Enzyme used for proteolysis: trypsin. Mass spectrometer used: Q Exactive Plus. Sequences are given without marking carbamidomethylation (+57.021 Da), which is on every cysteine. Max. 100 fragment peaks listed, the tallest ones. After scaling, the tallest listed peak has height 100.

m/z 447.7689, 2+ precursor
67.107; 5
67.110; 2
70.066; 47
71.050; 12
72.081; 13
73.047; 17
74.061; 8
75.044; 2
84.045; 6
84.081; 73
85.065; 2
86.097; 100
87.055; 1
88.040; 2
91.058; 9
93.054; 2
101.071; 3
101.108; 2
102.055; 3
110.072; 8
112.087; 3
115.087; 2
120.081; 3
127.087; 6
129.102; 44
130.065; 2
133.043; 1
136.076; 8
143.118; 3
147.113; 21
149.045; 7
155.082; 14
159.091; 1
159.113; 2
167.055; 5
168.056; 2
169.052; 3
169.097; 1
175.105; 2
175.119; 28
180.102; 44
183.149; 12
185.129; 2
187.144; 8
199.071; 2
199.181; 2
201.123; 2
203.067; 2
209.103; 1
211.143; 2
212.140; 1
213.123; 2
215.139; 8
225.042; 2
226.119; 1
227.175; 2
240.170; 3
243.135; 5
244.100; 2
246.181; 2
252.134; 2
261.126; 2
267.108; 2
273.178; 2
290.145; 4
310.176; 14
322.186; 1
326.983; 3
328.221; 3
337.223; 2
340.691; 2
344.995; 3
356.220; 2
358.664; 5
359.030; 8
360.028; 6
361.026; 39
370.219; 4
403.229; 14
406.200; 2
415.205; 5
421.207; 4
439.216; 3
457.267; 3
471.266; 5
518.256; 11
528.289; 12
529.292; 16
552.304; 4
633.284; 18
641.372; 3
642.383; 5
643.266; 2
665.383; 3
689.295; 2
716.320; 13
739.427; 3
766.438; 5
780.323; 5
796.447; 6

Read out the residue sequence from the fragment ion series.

The precursor m/z of 447.7689 at charge 2+ translates to a neutral mass of 893.523 Da.

y ions: C-terminus first, starting mass water plus a proton (19.018):
y1 147.113: +128.095 = K
y2 310.176: +163.063 = Y
y3 439.216: +129.040 = E
y4 552.304: +113.088 = L/I
y5 665.383: +113.079 = L/I
y6 766.438: +101.055 = T
MH+ exceeds the last y ion by 128.09, corresponding to K

The matched sequence, KTIIEYK, has a theoretical mass of 893.522 Da. Telling L from I takes more than these masses.

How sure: 99%
Fragment assignments:
ion	m/z
immonium T	74.061
immonium E-H2O	84.045
immonium K-NH3	84.081
immonium L/I	86.097
a1+	101.108
immonium E	102.055
y1-H2O+	129.102
immonium Y	136.076
y1+	147.113
b2-H2O+	212.140
b2-NH3+	213.123
y2+	310.176
internal TII	328.221
internal IIE	356.220
internal IEY	406.200
y3-H2O+	421.207
y3+	439.216
internal TIIE	457.267
y4+	552.304
y5+	665.383
y6+	766.438